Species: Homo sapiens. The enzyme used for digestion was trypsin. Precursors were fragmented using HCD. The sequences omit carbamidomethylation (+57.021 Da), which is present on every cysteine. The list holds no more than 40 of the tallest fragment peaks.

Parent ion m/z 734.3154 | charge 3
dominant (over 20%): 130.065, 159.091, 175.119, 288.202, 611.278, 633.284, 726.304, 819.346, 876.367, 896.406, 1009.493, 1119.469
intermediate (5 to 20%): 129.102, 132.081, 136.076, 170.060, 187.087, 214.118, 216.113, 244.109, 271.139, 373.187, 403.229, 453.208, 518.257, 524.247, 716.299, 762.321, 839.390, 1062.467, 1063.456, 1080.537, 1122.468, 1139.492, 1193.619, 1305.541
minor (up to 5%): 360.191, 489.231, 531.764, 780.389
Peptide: VNGFSNNYWGWGGEDDDLR
Confidence: almost certain, 99%
PTMs: none
Molecular formula: C97H129N27O33
Mass error: -0.1 ppm
Explained intensity: 63%
Protein match: Beta-1,4-galactosyltransferase 4 (B4GALT4, O60513)
Taxon: Homo sapiens
Precursor neutral mass: 2199.924 Da
Residues whose order the peaks leave open: V1-N2, F4-Y8
Peak assignments:
y1 175.119
y2 288.202
y3 403.229
y4 518.257
y5 633.284
y6 762.321
y7 819.346
y8 876.367
y10 1119.469
y11 1305.541
b2 214.118
b3 271.139
b10 1139.492
b7-17 716.299
b10-17 1122.468
int(WG-28) 216.113
int(WG) 244.109
imm Y 136.076
imm W 159.091